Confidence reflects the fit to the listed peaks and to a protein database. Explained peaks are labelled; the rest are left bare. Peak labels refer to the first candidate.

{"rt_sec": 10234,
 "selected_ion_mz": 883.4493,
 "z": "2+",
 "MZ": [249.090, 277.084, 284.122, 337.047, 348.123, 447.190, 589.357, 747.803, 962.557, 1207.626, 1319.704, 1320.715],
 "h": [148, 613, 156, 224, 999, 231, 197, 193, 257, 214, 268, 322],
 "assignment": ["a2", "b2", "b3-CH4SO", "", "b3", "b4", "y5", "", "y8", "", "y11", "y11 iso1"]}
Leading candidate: M[+15.9949]EAVLDEPYILLTDK
Assignment confidence: 90%
PTMs: oxidation on M1
Share of listed intensity explained: 83%
Cleavages seen: 5 of 14
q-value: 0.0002
Measured neutral mass: 1764.884 Da

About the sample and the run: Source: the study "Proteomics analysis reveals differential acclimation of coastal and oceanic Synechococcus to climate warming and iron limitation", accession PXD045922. Two marine Synechococcus strains, an oceanic isolate (clade II) and a coastal isolate (clade CB5), were acclimated in semi-continuous triplicate cultures to iron-replete or iron-limited conditions at 27°C and 30°C to study how warming and iron limitation jointly shape physiology and the proteome. Proteomes were compared between temperature and iron treatments within each strain. Sample details: organism: Synechococcus sp; material: cells; medium: Aquil synthetic seawater. The protease here was trypsin. Note that the instrument was Q Exactive.